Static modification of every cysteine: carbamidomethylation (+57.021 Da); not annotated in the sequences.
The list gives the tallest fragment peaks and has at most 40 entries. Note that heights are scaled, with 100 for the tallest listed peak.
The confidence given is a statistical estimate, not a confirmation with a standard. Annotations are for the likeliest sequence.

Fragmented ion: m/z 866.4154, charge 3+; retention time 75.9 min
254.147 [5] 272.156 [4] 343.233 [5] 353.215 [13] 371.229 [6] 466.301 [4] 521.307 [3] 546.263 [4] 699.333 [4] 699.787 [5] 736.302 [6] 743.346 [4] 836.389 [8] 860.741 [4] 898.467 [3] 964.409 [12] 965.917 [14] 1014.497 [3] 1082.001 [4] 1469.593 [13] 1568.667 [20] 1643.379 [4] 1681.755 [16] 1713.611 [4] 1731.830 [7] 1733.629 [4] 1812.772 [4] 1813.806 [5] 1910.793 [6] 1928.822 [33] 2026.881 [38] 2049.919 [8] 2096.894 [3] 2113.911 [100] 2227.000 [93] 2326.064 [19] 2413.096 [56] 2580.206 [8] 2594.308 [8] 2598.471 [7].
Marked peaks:
y6	699.333
y7	836.389
y12(2+)	699.787
y13	1469.593
y14	1568.667
y15	1681.755
y16	1812.772
y17(2+)	964.409
y18	2026.881
y19	2113.911
y20	2227.000
y21	2326.064
y22	2413.096
b4	371.229
y17-NH3	1910.793
y19-CH4SO	2049.919
y19-NH3	2096.894
b3-H2O	254.147
b4-H2O	353.215
b5-H2O	466.301
b9-H2O	898.467
a4	343.233
precursor-NH3(3+)	860.741
Top hit: ALSVLSVDMLVADNM[Oxidation]DAHNTSSYK
Confidence: 99%
Modifications: oxidation on M15
Molecular formula: C109H177N29O40S2
Share of listed intensity explained: 79%
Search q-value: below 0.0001
Neutral mass: 2596.224 Da
Stretches of unproven order: A1-L2, D13-A17, N19-K24

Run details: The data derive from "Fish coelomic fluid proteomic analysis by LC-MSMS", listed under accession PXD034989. The sample was digested using trypsin. Mass spectrometer used: timsTOF Pro.